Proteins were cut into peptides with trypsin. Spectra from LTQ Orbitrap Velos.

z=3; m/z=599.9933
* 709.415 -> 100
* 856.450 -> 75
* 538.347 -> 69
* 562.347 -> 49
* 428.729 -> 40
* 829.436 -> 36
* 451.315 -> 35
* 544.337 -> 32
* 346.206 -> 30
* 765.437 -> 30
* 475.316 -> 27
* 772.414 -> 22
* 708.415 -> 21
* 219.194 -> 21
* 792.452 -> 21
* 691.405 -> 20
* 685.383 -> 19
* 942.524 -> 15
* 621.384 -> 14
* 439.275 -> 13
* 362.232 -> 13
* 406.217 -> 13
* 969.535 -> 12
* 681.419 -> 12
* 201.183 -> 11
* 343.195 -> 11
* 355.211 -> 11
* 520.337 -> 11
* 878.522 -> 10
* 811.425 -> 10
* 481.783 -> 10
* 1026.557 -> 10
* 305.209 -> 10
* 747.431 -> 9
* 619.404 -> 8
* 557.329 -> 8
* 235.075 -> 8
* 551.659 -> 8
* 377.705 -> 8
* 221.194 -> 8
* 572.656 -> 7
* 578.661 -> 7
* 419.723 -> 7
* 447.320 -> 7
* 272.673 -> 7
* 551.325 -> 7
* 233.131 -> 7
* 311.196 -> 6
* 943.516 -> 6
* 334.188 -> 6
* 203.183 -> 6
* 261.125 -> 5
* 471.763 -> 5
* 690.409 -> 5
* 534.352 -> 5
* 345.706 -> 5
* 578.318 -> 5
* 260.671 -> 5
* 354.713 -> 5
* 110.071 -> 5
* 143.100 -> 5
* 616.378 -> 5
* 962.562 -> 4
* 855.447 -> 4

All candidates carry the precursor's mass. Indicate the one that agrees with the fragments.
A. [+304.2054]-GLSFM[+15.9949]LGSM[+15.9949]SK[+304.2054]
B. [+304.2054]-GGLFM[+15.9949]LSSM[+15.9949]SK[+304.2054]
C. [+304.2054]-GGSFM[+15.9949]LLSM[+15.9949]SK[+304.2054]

A; [+304.2054]-GLSFM[+15.9949]LGSM[+15.9949]SK[+304.2054].

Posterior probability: 99%
Fragment ions:
ion	m/z
int(M[+15.9949]L-CO)	233.13
int(SM[+15.9949])	235.08
y(2)-H2O++	260.67
int(M[+15.9949]L)	261.13
intact tag	305.21
y(3)-CH4SO++	311.20
y(3)-H2O++	334.19
y(3)++	343.20
b(1)+	362.23
y(4)-H2O++	377.71
y(5)-H2O++	406.22
a(2)+	447.32
y(1)+	451.32
y(6)++	471.76
b(2)+	475.32
y(2)-H2O+	520.34
a(3)+	534.35
y(2)+	538.35
b(3)-H2O+	544.34
b(3)+	562.35
precursor-CH4SO+++	578.66
y(3)-CH4SO+	621.38
a(4)+	681.42
y(3)+	685.38
b(4)-H2O+	691.41
y(4)-CH4SO+	708.42
b(4)+	709.42
y(5)-CH4SO+	765.44
y(4)+	772.41
b(5)-CH4SO+	792.45
y(5)-H2O+	811.43
y(5)+	829.44
b(5)+	856.45
y(6)-CH4SO+	878.52
y(6)+	942.52
b(7)-CH4SO+	962.56
b(6)+	969.54
b(7)+	1026.56